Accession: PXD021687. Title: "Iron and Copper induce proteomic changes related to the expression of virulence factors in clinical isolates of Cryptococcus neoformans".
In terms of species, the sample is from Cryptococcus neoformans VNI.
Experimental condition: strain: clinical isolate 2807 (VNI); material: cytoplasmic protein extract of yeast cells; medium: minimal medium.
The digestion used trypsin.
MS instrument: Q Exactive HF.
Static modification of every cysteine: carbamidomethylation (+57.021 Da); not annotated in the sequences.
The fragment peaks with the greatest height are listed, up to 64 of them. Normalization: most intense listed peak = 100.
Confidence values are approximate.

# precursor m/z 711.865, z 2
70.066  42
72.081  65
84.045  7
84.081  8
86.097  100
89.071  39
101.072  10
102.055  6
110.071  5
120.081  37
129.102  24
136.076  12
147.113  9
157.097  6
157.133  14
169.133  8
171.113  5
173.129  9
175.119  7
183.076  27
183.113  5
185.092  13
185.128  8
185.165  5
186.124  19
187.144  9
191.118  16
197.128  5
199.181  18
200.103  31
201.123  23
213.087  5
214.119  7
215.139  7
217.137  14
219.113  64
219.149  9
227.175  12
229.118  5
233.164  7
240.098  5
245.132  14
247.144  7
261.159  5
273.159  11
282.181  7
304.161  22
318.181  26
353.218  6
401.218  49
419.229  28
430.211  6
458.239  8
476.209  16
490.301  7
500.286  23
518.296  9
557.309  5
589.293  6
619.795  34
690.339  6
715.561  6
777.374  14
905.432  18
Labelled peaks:
| m/z | ion |
|---|---|
| 175.119 | y1 |
| 304.161 | y2 |
| 476.209 | y4 |
| 589.293 | y5 |
| 690.339 | y6 |
| 777.374 | y7 |
| 905.432 | y9 |
| 219.113 | b2 |
| 318.181 | b3 |
| 419.229 | b4 |
| 518.296 | b5 |
| 401.218 | b4-H2O |
| 500.286 | b5-H2O |
| 557.309 | b6-H2O |
| 191.118 | a2 |
| 490.301 | a5 |
| 129.102 | int(VG-CO) |
| 157.097 | int(VG) |
| 171.113 | int(AV) |
| 173.129 | int(VT-CO) |
| 183.113 | int(VT-H2O) |
| 187.144 | int(TL-CO) |
| 197.128 | int(TL-H2O) |
| 201.123 | int(VT) |
| 215.139 | int(TL) |
| 72.081 | V immonium |
| 84.045 | E-H2O immonium |
| 86.097 | L/I immonium |
| 102.055 | E immonium |
| 120.081 | F immonium |
Top candidate: FAVTVGASTLGDER [99%]
Backbone bonds with an ion: 10 of 13
Taxon: Cryptococcus neoformans